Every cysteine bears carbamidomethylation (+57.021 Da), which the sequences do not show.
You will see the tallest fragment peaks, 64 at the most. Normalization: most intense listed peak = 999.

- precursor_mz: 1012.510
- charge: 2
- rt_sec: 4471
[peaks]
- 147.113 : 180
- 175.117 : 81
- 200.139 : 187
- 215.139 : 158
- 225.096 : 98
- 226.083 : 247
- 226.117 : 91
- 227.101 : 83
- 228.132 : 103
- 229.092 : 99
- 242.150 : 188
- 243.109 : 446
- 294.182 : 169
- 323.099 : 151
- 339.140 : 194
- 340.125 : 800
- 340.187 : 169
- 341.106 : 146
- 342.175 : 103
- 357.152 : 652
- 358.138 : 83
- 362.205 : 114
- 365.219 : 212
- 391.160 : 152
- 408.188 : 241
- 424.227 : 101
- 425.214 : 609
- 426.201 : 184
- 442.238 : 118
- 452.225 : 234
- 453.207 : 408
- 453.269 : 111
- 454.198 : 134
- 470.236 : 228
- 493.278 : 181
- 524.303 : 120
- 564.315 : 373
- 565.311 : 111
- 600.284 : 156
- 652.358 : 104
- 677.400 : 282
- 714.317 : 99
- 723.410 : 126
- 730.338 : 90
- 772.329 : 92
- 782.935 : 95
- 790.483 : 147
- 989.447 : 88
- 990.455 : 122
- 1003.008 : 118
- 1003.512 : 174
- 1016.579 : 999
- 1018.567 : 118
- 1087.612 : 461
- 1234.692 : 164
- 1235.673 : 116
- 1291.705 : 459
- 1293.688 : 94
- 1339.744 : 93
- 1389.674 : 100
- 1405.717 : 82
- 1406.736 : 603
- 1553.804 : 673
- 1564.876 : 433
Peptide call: QNNIFN(+0.98)GFAPEILAQAFK selected as M+1 - probable
Calculated mass: 2022.0211 Da
Identified fragments:
y1: 147.113
y2: 294.182
y3: 365.219
y4: 493.278
y5: 564.315
y6: 677.400
y7: 790.483
y9: 1016.579
y10: 1087.612
y11: 1234.692
y12: 1291.705
y13: 1406.736
y14: 1553.804
b2: 243.109
b3: 357.152
b4: 470.236
b2-18: 225.096
b2-17: 226.083
b3-18: 339.140
b3-17: 340.125
b4-18: 452.225
b4-17: 453.207
b5-17: 600.284
b6-18: 714.317
b7-17: 772.329
b9-18: 989.447
prec-18^2: 1003.008
prec-17^2: 1003.512
PE internal: 227.101
NN internal: 229.092
PEI internal: 340.187
NNI internal: 342.175
N(+0.98)GFA internal: 391.160
PEIL internal: 453.269
b9-18 isotope: 990.455

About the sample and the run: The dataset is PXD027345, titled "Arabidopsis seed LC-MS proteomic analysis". The origin of the sample is Arabidopsis thaliana. Conditions of this sample: strain: Columbia-0; material: germinating seeds; genotype: wild type; extract: total protein, chloroform/methanol precipitation, tryptic digest. The protease here was trypsin. Run on Q Exactive HF, fragmented with HCD.